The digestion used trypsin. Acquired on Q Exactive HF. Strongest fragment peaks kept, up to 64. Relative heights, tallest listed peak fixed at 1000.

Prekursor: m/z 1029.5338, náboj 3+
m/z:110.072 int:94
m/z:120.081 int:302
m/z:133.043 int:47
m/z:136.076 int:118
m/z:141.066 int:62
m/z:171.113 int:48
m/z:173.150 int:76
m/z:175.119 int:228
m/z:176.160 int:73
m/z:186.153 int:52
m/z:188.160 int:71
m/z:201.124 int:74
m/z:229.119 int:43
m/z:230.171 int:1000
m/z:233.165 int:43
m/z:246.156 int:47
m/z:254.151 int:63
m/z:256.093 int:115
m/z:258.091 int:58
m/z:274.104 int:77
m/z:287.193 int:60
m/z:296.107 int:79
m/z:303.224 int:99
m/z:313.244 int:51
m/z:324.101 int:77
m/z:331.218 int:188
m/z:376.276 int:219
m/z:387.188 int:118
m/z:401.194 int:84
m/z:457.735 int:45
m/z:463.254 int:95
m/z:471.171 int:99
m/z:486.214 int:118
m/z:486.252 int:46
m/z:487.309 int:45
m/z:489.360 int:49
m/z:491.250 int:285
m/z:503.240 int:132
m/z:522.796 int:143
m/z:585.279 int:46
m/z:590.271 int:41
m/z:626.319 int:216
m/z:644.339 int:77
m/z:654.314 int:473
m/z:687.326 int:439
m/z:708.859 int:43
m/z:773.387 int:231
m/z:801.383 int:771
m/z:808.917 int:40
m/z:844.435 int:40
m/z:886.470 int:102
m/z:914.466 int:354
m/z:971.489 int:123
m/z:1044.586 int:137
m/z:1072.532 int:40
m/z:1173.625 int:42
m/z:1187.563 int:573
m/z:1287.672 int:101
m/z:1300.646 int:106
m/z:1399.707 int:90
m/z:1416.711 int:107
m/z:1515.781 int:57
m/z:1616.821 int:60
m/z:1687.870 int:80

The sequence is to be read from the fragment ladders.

Precursor m/z 1029.5338, charge 3+, neutral mass 3085.580 Da.

From the C-terminus, the y series, with water plus one proton (19.018) as its origin:
y1 175.119: +156.101 = R
y2 246.156: +71.037 = A
y4 503.240: +257.084 = possibly C(+57.02) + P, or E + Q
y5 590.271: +87.031 = S
y6 687.326: +97.055 = P
y7 1044.586: +357.260 = K(+229.16)
y8 1173.625: +129.039 = E
y9 1287.672: +114.047 = N
y10 1416.711: +129.039 = E
y11 1515.781: +99.070 = V
y12 1616.821: +101.040 = T
y13 1687.870: +71.049 = A
Spacing between the final y ion and MH+: 1398.72 = a gap, left open

The b series is read from the N-terminus and starts from a proton (1.007):
b1 331.218: +330.211 = T with the terminal +229.16
b2 491.250: +160.032 = C(+57.02)
b3 654.314: +163.064 = Y
b4 801.383: +147.069 = F
b5 914.466: +113.083 = L/I
b6 971.489: +57.023 = G
b7 1072.532: +101.043 = T
b8 1187.563: +115.031 = D
b9 1300.646: +113.083 = L/I
b10 1399.707: +99.061 = V

Partial sequence: [+229.1629]-TC[+57.0215]YFLGTDLVATVENEK[+229.1629]PS[gap 257.084]AR. Each L may be isoleucine.

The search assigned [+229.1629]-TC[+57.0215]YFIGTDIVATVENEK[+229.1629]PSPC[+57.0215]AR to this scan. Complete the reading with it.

Gap 257.084 -> PC[+57.0215] (257.083)
Its calculated mass is 3085.562 Da, and the precursor gives 3085.580.

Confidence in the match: 99%
Ion assignments: 120.081 immonium F, 133.043 immonium C(cam), 136.076 immonium Y, 171.113 internal IG, 175.119 y1, 201.124 internal TV, 229.119 internal DI, 230.171 whole tag, 246.156 y2, 256.093 internal GTD-H2O, 258.091 internal PC[+57.0215], 274.104 internal GTD, 296.107 internal C[+57.0215]Y-CO, 303.224 a1, 324.101 internal C[+57.0215]Y, 331.218 b1, 387.188 internal IGTD, 463.254 a2, 471.171 internal C[+57.0215]YF, 486.214 y4-NH3, 487.309 internal EK[+229.1629], 491.250 b2, 503.240 y4, 522.796 y7 2+, 590.271 y5, 626.319 a3, 644.339 y9 2+, 654.314 b3, 687.326 y6, 708.859 y10 2+, 773.387 a4, 801.383 b4, 808.917 y12 2+, 844.435 y13 2+, 886.470 a5, 914.466 b5, 971.489 b6, 1044.586 y7, 1072.532 b7, 1173.625 y8, 1187.563 b8, 1287.672 y9, 1300.646 b9, 1399.707 b10, 1416.711 y10, 1515.781 y11, 1616.821 y12, 1687.870 y13